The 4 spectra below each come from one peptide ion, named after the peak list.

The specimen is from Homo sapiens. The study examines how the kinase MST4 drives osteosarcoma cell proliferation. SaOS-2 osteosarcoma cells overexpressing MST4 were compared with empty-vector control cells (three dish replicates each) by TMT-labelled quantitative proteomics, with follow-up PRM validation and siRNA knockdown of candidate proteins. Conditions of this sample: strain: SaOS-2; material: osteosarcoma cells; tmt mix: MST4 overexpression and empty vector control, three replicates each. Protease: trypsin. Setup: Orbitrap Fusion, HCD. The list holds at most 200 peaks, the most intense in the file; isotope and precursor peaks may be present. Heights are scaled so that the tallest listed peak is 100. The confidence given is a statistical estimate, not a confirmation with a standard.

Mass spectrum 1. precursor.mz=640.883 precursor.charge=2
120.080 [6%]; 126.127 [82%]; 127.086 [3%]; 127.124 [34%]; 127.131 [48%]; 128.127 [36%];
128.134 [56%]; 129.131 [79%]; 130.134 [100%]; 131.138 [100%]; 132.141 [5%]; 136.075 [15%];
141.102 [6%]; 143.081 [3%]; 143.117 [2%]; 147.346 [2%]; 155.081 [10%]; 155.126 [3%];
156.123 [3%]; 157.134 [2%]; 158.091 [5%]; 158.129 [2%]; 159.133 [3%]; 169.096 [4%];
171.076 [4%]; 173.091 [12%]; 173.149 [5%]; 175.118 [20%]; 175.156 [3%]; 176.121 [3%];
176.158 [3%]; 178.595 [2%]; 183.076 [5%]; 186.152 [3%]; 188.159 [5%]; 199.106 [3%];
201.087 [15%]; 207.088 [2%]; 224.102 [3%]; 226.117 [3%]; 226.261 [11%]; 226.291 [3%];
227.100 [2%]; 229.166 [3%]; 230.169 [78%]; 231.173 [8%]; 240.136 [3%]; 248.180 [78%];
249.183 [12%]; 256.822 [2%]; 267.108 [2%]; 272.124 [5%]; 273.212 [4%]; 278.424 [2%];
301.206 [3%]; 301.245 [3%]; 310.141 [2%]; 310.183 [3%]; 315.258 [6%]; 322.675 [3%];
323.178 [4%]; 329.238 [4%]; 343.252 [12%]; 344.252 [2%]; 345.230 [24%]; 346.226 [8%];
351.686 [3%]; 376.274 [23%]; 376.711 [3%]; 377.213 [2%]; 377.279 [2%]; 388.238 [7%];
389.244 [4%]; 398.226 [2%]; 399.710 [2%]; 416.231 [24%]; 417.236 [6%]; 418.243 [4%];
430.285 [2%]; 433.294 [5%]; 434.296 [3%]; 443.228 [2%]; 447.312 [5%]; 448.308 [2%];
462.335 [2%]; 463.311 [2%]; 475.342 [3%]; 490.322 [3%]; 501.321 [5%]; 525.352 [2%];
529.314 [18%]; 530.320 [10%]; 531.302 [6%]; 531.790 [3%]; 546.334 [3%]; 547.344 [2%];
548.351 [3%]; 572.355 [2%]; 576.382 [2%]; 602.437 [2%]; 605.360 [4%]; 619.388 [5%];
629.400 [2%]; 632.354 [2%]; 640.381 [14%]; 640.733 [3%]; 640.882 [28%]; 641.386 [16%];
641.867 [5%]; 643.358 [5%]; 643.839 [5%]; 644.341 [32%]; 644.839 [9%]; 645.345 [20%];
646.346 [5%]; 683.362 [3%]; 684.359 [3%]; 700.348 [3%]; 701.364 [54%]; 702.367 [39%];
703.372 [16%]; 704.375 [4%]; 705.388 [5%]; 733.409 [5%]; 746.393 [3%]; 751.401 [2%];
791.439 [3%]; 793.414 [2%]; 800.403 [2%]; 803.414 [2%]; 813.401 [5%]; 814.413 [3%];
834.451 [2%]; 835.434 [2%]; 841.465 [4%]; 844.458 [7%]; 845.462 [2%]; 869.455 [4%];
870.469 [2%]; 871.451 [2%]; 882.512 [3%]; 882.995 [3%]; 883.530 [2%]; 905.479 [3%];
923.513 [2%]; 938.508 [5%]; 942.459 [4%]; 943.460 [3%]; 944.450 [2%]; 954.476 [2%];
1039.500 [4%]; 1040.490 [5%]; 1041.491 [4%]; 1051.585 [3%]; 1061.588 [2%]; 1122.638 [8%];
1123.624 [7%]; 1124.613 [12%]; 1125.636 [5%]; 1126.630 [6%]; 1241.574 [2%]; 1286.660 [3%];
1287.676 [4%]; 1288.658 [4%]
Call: [TMT6plex]-LFNETAK[TMT6plex] (0.90)
Peak annotations:
| m/z | ion |
|---|---|
| 130.134 | tag reporter |
| 131.138 | tag reporter |
| 126.127 | tag reporter |
| 129.131 | tag reporter |
| 230.169 | whole tag |
| 128.134 | tag reporter |
| 127.131 | tag reporter |
| 128.127 | tag reporter |
| 127.124 | tag reporter |
| 640.882 | p++ |
| 376.274 | y1 |
| 641.386 | p++ isotope |
| 343.252 | b1 |
| 231.173 | whole tag isotope |
| 120.080 | immonium F |
| 315.258 | a1 |
| 733.409 | b4 |
| 447.312 | y2 |
| 938.508 | y6 |
| 132.141 | tag reporter isotope |
| 548.351 | y3 |
| 791.439 | y5 |
| 490.322 | b2 |
| 905.479 | b6 |
| 834.451 | b5 |
| 377.279 | y1 isotope |
| 344.252 | b1 isotope |
| 430.285 | y2-NH3 |

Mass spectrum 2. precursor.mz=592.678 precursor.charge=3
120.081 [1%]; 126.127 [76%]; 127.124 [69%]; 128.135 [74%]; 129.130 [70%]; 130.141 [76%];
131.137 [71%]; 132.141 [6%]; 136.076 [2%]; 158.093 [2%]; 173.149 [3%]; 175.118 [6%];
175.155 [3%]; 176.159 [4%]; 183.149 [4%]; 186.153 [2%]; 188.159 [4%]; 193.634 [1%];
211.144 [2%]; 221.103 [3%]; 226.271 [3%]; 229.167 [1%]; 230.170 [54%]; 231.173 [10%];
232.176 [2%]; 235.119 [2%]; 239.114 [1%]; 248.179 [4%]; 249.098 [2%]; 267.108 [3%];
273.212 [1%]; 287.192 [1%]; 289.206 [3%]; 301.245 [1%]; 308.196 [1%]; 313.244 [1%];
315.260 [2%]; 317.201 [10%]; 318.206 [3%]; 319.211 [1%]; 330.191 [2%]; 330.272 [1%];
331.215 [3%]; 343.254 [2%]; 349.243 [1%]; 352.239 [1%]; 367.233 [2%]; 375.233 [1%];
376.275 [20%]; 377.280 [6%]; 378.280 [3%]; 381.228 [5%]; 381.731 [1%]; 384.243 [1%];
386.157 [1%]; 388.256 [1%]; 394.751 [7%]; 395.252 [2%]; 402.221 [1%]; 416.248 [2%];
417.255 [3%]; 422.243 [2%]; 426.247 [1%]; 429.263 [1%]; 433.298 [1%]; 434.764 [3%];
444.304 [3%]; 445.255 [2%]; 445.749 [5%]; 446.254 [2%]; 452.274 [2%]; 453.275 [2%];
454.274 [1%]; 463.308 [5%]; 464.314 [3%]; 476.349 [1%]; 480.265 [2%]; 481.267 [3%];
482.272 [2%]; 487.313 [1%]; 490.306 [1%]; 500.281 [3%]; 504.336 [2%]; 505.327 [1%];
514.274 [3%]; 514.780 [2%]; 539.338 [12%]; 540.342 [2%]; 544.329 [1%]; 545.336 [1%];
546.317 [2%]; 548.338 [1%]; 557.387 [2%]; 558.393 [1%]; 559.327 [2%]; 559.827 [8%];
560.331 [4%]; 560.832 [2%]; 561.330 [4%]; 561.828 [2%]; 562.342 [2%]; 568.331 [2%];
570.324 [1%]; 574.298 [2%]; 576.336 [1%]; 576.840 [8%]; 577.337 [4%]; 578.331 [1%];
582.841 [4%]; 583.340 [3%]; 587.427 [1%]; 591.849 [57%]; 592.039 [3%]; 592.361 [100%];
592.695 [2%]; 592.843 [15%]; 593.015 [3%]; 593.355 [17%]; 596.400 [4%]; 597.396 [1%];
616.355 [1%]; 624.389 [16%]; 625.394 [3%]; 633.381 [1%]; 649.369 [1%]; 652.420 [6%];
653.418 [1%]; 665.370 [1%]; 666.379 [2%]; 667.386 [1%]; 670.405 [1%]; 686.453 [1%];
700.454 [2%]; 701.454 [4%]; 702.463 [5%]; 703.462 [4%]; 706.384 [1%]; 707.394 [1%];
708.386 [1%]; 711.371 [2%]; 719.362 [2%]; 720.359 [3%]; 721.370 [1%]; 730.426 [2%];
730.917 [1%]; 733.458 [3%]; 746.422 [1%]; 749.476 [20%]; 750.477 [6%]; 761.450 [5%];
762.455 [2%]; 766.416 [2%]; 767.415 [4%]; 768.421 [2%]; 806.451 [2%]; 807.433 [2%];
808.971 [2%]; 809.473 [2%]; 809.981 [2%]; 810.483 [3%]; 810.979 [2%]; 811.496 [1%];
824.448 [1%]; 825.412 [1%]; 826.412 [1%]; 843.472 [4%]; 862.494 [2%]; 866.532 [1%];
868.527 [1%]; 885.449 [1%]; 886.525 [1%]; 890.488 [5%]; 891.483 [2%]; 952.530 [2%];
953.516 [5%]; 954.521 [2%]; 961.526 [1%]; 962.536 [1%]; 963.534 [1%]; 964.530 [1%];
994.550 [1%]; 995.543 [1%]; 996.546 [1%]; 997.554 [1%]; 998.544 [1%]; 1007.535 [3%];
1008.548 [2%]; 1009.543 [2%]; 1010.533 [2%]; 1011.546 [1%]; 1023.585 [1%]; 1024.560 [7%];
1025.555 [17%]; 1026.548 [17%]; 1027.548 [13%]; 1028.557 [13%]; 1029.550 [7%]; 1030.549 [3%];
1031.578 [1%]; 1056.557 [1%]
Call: [TMT6plex]-SPPLHEHPLYK[TMT6plex] (0.99)
Peak annotations:
| m/z | ion |
|---|---|
| 130.141 | tag reporter |
| 126.127 | tag reporter |
| 128.135 | tag reporter |
| 131.137 | tag reporter |
| 129.130 | tag reporter |
| 127.124 | tag reporter |
| 230.170 | whole tag |
| 376.275 | y1 |
| 749.476 | y4 |
| 624.389 | b4 |
| 539.338 | y2 |
| 231.173 | whole tag isotope |
| 317.201 | b1 |
| 377.280 | y1 isotope |
| 132.141 | tag reporter isotope |
| 750.477 | y4 isotope |
| 652.420 | y3 |
| 890.488 | b6 |
| 381.228 | b5++ |
| 445.749 | b6++ |
| 761.450 | b5 |
| 625.394 | b4 isotope |
| 289.206 | a1 |
| 514.274 | b7++ |
| 318.206 | b1 isotope |
| 378.280 | y1 2nd isotope |
| 733.458 | a5 |
| 540.342 | y2 isotope |
| 446.254 | b6++ isotope |
| 232.176 | whole tag 2nd isotope |
| 136.076 | immonium Y |
| 574.298 | internal PPLHE |
| 762.455 | b5 isotope |
| 514.780 | b7++ isotope |
| 862.494 | a6 |
| 445.255 | internal PPLH |
| 997.554 | y6-H2O |
| 886.525 | y5 |
| 998.544 | y6-NH3 |
| 653.418 | y3 isotope |
| 381.731 | b5++ isotope |
| 308.196 | internal PPL |
| 319.211 | b1 2nd isotope |

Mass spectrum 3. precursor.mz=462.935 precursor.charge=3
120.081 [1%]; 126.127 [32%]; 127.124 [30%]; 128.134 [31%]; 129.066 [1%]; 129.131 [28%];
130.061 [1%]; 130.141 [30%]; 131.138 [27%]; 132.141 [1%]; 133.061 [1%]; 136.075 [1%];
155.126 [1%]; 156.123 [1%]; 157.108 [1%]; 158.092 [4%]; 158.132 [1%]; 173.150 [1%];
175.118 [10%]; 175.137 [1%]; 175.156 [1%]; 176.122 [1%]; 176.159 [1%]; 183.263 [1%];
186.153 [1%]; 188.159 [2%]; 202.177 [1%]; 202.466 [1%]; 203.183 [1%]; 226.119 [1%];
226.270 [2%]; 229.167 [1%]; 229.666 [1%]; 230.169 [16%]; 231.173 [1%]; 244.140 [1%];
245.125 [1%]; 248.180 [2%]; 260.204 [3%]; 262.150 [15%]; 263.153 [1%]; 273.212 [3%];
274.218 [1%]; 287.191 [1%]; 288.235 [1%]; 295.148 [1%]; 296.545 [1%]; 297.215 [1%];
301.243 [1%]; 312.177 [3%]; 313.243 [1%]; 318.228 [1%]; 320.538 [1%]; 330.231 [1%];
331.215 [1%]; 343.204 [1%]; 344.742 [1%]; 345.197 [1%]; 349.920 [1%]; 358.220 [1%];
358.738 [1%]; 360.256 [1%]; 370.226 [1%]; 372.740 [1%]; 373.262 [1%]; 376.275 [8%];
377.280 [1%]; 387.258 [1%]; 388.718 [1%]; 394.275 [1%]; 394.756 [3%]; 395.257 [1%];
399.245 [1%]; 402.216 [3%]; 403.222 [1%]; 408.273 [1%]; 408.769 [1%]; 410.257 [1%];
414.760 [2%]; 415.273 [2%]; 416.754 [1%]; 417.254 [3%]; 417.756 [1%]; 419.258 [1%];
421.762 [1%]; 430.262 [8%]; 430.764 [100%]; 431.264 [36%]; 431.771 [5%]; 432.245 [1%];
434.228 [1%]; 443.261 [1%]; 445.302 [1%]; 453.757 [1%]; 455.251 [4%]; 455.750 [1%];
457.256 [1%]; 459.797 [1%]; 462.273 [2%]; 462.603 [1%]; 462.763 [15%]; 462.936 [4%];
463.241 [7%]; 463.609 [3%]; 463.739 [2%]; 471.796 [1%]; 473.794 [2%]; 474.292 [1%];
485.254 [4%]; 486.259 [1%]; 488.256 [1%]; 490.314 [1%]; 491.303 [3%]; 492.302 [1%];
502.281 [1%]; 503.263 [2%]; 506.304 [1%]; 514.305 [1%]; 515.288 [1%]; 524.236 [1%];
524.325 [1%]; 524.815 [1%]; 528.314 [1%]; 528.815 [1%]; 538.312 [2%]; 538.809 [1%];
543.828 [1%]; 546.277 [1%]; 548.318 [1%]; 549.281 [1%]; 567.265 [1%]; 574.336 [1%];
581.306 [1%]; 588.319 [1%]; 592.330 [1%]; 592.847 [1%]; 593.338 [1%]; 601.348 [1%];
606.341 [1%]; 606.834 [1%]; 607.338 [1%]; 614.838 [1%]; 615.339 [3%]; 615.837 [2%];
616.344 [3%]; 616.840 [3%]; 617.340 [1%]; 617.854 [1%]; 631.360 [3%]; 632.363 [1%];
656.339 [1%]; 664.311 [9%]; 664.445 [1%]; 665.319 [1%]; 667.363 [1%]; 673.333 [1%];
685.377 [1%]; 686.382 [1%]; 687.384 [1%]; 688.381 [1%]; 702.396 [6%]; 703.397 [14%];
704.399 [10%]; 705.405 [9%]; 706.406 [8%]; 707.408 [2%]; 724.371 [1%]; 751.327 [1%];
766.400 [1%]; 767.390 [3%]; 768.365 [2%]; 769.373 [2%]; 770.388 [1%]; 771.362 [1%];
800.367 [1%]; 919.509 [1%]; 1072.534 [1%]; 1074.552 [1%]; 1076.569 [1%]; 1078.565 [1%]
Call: [TMT6plex]-K[TMT6plex]EVMEHR (0.90)
Peak annotations:
| m/z | ion |
|---|---|
| 126.127 | tag reporter |
| 128.134 | tag reporter |
| 127.124 | tag reporter |
| 130.141 | tag reporter |
| 129.131 | tag reporter |
| 131.138 | tag reporter |
| 230.169 | whole tag |
| 175.118 | y1 |
| 462.936 | p+++ |
| 158.092 | y1-NH3 |
| 312.177 | y2 |
| 538.312 | b5++ |
| 473.794 | b4++ |
| 538.809 | b5++ isotope |
| 408.273 | b3++ |
| 231.173 | whole tag isotope |
| 358.738 | b2++ |
| 132.141 | tag reporter isotope |
| 474.292 | b4++ isotope |
| 457.256 | p-NH3+++ |
| 176.122 | y1 isotope |
| 800.367 | y6 |
| 157.108 | y1-H2O |
| 295.148 | y2-NH3 |

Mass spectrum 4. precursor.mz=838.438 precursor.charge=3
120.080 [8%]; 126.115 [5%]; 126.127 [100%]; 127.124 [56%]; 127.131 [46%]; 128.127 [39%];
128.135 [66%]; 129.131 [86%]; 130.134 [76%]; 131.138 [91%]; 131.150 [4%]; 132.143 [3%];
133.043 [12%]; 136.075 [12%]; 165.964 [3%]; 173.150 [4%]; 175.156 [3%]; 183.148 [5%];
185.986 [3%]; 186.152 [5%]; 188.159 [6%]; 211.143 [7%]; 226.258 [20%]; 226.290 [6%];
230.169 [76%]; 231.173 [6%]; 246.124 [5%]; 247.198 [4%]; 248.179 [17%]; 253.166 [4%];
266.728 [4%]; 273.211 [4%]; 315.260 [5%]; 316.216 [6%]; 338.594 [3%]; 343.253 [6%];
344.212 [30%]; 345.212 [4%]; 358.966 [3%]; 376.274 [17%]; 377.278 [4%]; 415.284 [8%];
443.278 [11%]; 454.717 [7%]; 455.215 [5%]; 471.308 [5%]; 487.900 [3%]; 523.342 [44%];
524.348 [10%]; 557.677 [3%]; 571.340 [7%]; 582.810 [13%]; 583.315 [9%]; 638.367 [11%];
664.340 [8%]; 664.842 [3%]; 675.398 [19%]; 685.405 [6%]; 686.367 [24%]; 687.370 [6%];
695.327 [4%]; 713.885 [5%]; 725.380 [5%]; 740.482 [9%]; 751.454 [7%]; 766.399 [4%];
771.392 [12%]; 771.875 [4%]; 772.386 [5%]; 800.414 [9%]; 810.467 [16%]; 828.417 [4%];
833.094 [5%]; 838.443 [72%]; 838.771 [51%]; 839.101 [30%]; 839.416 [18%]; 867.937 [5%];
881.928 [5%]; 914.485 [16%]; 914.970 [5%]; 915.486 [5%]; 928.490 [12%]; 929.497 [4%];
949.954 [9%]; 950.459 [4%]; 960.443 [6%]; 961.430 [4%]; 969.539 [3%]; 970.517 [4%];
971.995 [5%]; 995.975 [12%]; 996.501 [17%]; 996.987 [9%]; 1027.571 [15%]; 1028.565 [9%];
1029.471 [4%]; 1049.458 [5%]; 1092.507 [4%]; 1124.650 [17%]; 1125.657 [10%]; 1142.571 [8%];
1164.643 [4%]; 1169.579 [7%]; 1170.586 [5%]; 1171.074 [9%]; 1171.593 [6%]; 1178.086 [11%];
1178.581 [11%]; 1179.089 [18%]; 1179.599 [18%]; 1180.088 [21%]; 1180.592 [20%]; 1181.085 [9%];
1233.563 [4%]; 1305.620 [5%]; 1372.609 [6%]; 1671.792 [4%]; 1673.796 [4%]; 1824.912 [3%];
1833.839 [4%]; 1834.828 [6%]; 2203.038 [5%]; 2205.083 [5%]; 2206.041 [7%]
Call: [TMT6plex]-NVQDNC[Carbamidomethyl]C[Carbamidomethyl]LRPLYIDFK[TMT6plex] (0.99)
Peak annotations:
| m/z | ion |
|---|---|
| 126.127 | tag reporter |
| 131.138 | tag reporter |
| 129.131 | tag reporter |
| 130.134 | tag reporter |
| 230.169 | whole tag |
| 128.135 | tag reporter |
| 127.124 | tag reporter |
| 127.131 | tag reporter |
| 523.342 | y2 |
| 128.127 | tag reporter |
| 344.212 | b1 |
| 686.367 | b4 |
| 1124.650 | y7 |
| 376.274 | y1 |
| 914.485 | y12++ |
| 133.043 | immonium C(cam) |
| 136.075 | immonium Y |
| 995.975 | b14++ |
| 443.278 | b2 |
| 638.367 | y3 |
| 1125.657 | y7 isotope |
| 524.348 | y2 isotope |
| 800.414 | b5 |
| 120.080 | immonium F |
| 415.284 | a2 |
| 751.454 | y4 |
| 571.340 | b3 |
| 316.216 | a1 |
| 687.370 | b4 isotope |
| 231.173 | whole tag isotope |
| 960.443 | b6 |
| 1372.609 | b9-NH3 |
| 971.995 | y13++ |
| 126.115 | tag reporter |
| 881.928 | b12++ |
| 1233.563 | b8 |
| 695.327 | b9++ |
| 131.150 | tag reporter |
| 377.278 | y1 isotope |
| 345.212 | b1 isotope |
| 132.143 | tag reporter isotope |